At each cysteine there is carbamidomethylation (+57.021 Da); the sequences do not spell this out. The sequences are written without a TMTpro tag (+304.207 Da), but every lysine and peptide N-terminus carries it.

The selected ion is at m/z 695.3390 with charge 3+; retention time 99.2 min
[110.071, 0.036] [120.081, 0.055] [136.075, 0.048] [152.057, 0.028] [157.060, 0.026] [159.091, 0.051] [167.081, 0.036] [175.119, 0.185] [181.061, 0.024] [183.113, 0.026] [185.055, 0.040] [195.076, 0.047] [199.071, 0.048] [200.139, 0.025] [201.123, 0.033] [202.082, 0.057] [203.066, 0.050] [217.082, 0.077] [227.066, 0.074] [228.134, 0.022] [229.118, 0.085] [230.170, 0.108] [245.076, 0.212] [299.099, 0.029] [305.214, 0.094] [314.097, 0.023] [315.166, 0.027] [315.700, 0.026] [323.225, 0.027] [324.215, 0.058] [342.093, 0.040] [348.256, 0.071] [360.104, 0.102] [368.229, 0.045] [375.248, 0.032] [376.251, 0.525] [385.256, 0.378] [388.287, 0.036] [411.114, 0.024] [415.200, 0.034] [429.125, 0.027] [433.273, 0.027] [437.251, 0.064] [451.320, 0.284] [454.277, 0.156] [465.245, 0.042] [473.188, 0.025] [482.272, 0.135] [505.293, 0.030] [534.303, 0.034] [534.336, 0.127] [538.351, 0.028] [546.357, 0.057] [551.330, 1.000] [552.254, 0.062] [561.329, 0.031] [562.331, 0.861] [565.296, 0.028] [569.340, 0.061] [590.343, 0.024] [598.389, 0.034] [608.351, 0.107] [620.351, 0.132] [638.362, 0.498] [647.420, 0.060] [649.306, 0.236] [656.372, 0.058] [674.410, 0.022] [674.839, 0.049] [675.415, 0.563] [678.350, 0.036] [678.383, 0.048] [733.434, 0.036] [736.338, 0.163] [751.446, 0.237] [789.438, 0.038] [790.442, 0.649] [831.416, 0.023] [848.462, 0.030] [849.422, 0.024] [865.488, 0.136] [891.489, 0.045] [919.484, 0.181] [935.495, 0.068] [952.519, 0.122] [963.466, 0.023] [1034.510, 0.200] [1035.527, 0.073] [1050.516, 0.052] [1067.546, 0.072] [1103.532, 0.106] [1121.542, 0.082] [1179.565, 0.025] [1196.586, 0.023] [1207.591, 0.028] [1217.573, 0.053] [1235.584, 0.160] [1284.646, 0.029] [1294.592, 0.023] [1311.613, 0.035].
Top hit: AWLDEDSNLSPS[Phospho]PLR
Reliability: confident
Chemical formula: C82[13C]7H140N21[15N]2O32P
Mass error: +0.2 ppm
Backbone bonds with an ion: 13 of 14
Source protein: INO80 complex subunit B (Ino80b, Q99PT3)
Position in protein: 138-152
Neutral mass: 2082.995 Da
Order taken from the database: P13-L14
Peak labels: 175.12 [y1], 385.26 [y3], 552.25 [y4], 649.31 [y5], 736.34 [y6], 849.42 [y7], 963.47 [y8], 376.25 [b1], 562.33 [b2], 675.42 [b3], 790.44 [b4], 919.48 [b5], 1034.51 [b6], 1121.54 [b7], 1235.58 [b8], 368.23 [y3-NH3], 454.28 [y4-H3PO4], 551.33 [y5-H3PO4], 638.36 [y6-H3PO4], 751.45 [y7-H3PO4], 831.42 [y7-H2O], 865.49 [y8-H3PO4], 952.52 [y9-H3PO4], 1067.55 [y10-H3PO4], 1196.59 [y11-H3PO4], 1311.61 [y12-H3PO4], 1103.53 [b7-H2O], 1217.57 [b8-H2O], 348.26 [a1], 534.34 [a2], 647.42 [a3], 891.49 [a5], 1207.59 [a8], 183.11 [internal LS-H2O], 185.06 [internal DS-H2O], 200.14 [internal NL-CO], 201.12 [internal LS], 202.08 [internal SN], 203.07 [internal DS], 217.08 [internal DE-CO], 227.07 [internal DE-H2O], 228.13 [internal NL], 229.12 [internal LD], 245.08 [internal DE], 315.17 [internal SNL], 342.09 [internal DED-H2O], 360.10 [internal DED], 415.20 [internal WLD], 473.19 [internal LDED], 159.09 [immonium W], 305.21 [cleaved tag]

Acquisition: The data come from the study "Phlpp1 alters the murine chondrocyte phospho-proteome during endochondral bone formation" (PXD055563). The sample was prepared from Mus musculus. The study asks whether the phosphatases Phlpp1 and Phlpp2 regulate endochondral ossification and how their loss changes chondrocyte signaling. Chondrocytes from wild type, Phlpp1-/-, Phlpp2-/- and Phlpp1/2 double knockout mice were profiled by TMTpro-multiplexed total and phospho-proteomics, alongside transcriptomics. Recorded for this sample: material: chondrocytes; extract: phosphopeptide enriched (Fe-NTA); fraction: 05. Cleavage enzyme: trypsin. Data were collected on Orbitrap Fusion Lumos.